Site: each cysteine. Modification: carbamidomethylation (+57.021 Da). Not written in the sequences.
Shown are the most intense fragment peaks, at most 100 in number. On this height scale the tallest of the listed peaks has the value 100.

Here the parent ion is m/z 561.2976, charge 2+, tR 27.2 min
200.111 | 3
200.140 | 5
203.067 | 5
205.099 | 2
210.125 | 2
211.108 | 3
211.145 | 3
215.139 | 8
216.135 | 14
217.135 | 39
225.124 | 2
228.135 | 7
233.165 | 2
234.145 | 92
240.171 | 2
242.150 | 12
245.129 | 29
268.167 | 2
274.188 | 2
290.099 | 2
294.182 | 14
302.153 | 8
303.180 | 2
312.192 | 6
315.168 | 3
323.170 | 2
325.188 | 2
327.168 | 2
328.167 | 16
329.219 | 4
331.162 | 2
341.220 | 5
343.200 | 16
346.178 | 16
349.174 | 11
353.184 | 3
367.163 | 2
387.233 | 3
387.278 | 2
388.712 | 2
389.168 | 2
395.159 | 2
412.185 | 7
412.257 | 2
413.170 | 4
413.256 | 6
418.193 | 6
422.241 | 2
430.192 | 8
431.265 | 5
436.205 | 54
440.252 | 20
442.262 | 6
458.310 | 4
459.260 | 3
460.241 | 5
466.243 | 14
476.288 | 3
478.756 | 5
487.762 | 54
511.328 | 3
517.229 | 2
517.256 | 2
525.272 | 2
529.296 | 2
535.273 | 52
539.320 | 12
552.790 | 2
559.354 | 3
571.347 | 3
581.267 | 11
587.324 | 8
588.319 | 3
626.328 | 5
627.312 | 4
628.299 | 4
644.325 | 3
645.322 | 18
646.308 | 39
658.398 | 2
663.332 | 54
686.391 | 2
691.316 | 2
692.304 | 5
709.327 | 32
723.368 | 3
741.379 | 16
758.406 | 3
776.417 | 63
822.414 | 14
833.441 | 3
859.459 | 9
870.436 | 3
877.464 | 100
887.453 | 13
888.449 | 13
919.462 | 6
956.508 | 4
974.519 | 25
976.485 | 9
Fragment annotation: [(234.145, "y2 +SK"), (349.174, "y3 +D"), (436.205, "y4 +S"), (535.273, "y5 +V"), (663.332, "y6 +Q"), (776.417, "y7 +I"), (388.712, "y7²⁺"), (877.464, "y8 +T"), (974.519, "y9 +P"), (487.762, "y9²⁺"), (245.129, "b2 +FP"), (346.178, "b3 +T"), (459.260, "b4 +I"), (587.324, "b5 +Q"), (686.391, "b6 +V"), (888.449, "b8 +SD"), (216.135, "y2-H2O"), (331.162, "y3-H2O"), (418.193, "y4-H2O"), (645.322, "y6-H2O"), (646.308, "y6-NH3"), (758.406, "y7-H2O"), (859.459, "y8-H2O"), (956.508, "y9-H2O"), (478.756, "y9-H2O²⁺"), (328.167, "b3-H2O"), (870.436, "b8-H2O"), (217.135, "a2"), (431.265, "a4"), (658.398, "a6"), (200.140, "internal QV-CO"), (203.067, "internal SD"), (215.139, "internal TI"), (228.135, "internal QV"), (242.150, "internal IQ"), (290.099, "internal SDS"), (294.182, "internal PTI-H2O"), (312.192, "internal PTI"), (315.168, "internal QVS"), (325.188, "internal TIQ-H2O"), (341.220, "internal IQV"), (343.200, "internal TIQ"), (389.168, "internal VSDS"), (430.192, "internal QVSD"), (440.252, "internal PTIQ"), (539.320, "internal PTIQV")]
Top candidate: FPTIQVSDSK
Confidence in the match: very high
Formula: C50H80N12O17; Calculated monoisotopic mass: 1120.5764 Da; Precursor mass error: +3.7 ppm; Intensity explained: 77%; Cleavages seen: 8 of 9; Observed mass: 1120.581 Da; Residues whose order the peaks leave open: S9-K10
Likely interfering peptide: FGPLQDYGAR, 2+, precursor 562.28. Ions: b2 205.099, b3 302.153, y3 303.180, y4 466.243, y5 581.267, y6 709.327, y7 822.414, y8 919.462, y9 976.485

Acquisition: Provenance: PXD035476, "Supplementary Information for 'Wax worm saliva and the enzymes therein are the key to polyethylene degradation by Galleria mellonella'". Species sampled: Galleria mellonella. Sample conditions: material: saliva; time: larva; medium: beeswax. Digestion protease: trypsin. Instrument for these spectra: Q Exactive HF.